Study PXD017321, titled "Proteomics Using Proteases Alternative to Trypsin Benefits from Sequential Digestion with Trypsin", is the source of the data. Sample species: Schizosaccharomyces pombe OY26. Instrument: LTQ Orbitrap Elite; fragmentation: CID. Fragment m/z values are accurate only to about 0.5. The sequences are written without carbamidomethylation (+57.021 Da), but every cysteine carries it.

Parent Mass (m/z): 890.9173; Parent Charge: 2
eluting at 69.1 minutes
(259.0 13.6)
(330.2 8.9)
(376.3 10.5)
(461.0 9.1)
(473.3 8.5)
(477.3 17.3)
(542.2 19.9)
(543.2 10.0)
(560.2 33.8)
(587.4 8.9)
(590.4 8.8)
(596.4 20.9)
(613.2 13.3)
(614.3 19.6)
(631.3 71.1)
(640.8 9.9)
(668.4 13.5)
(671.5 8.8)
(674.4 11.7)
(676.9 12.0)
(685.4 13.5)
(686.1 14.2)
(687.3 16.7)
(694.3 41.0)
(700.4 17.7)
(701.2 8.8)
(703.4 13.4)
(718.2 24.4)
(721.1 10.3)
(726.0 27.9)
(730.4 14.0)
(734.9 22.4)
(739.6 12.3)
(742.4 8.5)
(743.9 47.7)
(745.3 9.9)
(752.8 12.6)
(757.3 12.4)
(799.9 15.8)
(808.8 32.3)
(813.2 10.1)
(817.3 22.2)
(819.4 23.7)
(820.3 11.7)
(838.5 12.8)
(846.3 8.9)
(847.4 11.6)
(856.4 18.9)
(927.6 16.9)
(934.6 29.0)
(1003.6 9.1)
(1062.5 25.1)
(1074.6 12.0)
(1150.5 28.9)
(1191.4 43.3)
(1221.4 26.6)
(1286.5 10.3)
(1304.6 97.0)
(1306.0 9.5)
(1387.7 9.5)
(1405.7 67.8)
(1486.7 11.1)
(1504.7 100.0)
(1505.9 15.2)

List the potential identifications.
NMKSVASTDQELTVEE, 99%

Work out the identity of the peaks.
[(461.0, "b4"), (477.3, "y4"), (542.2, "b5-H2O"), (560.2, "b5"), (590.4, "y5"), (596.4, "b11++"), (613.2, "b6-H2O"), (614.3, "b6-NH3"), (631.3, "b6"), (700.4, "b7-H2O"), (718.2, "b7"), (743.9, "b14-H2O++"), (817.3, "b15++"), (819.4, "b8"), (820.3, "b8 M+1"), (847.4, "y7"), (1062.5, "b10"), (1150.5, "y10"), (1191.4, "b11"), (1221.4, "y11"), (1286.5, "b12-H2O"), (1304.6, "b12"), (1387.7, "b13-H2O"), (1405.7, "b13"), (1486.7, "b14-H2O"), (1504.7, "b14"), (1505.9, "b14 M+1")]

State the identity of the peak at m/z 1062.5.
Peak m/z 1062.5 -> b10: the first 10 residues (NMKSVASTDQ), charge 1+.

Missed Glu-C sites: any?
2 found, after E11 and E15.

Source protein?
Checkpoint signal transducer rad24 (rad24, P42656), residues 28 to 43.

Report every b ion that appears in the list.
b4, b5, b6, b7, b8, b10, b11, b12, b13, b14 and b15.